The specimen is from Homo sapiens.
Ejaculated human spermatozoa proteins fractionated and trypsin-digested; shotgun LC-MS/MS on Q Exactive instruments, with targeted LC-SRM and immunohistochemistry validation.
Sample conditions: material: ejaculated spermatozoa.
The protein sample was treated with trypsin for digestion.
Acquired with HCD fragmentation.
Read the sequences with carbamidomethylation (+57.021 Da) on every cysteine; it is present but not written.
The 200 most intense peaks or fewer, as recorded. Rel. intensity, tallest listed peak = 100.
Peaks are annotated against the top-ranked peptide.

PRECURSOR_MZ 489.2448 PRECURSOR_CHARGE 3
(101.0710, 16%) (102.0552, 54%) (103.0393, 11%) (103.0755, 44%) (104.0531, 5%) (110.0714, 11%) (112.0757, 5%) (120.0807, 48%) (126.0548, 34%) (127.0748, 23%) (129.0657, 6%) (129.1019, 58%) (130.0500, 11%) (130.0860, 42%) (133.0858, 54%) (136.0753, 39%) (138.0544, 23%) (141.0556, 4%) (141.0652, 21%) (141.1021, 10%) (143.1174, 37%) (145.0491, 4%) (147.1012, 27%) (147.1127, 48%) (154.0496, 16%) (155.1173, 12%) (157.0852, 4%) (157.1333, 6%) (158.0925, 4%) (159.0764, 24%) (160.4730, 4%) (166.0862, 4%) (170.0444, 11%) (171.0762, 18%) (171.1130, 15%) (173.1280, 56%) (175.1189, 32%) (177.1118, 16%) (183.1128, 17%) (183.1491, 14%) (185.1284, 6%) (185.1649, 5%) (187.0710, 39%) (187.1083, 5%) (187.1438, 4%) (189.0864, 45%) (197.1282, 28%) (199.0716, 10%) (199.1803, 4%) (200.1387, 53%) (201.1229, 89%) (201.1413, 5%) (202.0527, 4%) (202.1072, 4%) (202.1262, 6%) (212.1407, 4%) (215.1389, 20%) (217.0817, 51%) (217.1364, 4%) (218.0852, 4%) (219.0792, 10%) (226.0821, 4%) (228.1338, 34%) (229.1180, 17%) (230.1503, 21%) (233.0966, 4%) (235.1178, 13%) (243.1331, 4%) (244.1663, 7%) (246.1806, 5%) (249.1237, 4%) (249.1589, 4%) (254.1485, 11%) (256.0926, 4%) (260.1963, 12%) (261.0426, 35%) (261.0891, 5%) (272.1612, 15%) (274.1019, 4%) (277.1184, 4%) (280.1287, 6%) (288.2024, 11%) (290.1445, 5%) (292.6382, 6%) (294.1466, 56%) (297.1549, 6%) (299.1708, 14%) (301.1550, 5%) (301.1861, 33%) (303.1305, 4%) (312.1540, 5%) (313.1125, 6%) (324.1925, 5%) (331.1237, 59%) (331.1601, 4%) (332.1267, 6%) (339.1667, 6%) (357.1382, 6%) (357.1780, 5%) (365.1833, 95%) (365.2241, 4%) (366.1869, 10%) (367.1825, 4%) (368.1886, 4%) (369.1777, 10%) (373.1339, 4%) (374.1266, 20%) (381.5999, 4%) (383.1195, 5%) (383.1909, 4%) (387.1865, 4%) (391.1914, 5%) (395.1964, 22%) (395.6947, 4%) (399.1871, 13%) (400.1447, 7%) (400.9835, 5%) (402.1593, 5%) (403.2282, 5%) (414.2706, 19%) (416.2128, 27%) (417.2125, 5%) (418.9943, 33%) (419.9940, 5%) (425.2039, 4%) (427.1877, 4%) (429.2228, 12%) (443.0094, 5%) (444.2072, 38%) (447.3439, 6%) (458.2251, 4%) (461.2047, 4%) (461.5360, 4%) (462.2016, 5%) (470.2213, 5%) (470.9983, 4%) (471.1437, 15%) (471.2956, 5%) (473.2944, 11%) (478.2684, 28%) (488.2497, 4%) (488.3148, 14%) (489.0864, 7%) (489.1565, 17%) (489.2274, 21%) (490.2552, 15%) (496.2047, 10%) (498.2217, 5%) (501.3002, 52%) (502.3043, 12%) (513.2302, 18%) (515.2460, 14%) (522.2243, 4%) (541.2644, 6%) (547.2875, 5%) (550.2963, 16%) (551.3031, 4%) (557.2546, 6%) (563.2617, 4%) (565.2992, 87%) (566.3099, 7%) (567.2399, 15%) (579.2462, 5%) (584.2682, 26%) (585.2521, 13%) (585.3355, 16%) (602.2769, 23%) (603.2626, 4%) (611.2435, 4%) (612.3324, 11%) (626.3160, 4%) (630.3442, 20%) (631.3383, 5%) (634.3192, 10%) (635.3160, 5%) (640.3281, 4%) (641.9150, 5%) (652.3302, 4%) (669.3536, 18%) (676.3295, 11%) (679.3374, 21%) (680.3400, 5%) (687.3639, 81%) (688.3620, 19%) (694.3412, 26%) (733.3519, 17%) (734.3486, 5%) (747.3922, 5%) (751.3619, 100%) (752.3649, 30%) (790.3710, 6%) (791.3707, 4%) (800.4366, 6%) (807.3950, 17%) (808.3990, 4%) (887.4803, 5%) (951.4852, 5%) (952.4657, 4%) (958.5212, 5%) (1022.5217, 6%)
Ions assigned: 102.0552 is immonium E, 104.0531 is immonium M, 129.1019 is y1-H2O, 130.0860 is y1-NH3, 147.1127 is y1, 189.0864 is a2, 199.0716 is b2-H2O, 217.0817 is b2, 218.0852 is b2 iso1, 230.1503 is y2-CH4SO, 254.1485 is IAS-H2O internal, 256.0926 is GES-H2O internal, 272.1612 is IAS internal, 274.1019 is GES internal, 277.1184 is y2-NH3, 294.1466 is y2, 299.1708 is NIA internal, 301.1861 is y3-CH4SO, 303.1305 is a3, 313.1125 is b3-H2O, 331.1237 is b3, 332.1267 is b3 iso1, 339.1667 is ENI-H2O internal, 357.1780 is ENI internal, 365.1833 is y3, 366.1869 is y3 iso1, 367.1825 is y7-H2O++, 387.1865 is SLGE internal, 414.2706 is y4-CH4SO, 416.2128 is a4, 417.2125 is a4 iso1, 444.2072 is b4, 478.2684 is y4, 498.2217 is b5-NH3, 501.3002 is y5-CH4SO, 502.3043 is y5-CH4SO iso1, 515.2460 is b5, 547.2875 is y5-H2O, 565.2992 is y5, 584.2682 is b6-H2O, 585.2521 is b6-NH3, 602.2769 is b6, 630.3442 is y6-CH4SO, 676.3295 is y6-H2O, 687.3639 is y7-CH4SO, 688.3620 is y7-CH4SO iso1, 694.3412 is y6, 733.3519 is y7-H2O, 734.3486 is y7-H2O iso1, 751.3619 is y7, 752.3649 is y7 iso1, 887.4803 is y9-CH4SO, 951.4852 is y9, 958.5212 is y10-CH4SO, 1022.5217 is y10
Peptide call: SENIASLGESLAM[Oxidation]K
How sure: very strong
PTMs: oxidation on M13
Molecular formula: C60H104N16O24S
Calculated monoisotopic mass: 1464.7130 Da
Precursor error: -0.3 ppm
Backbone bonds with an ion: 12 of 13
Species: Homo sapiens
Precursor neutral mass: 1464.713 Da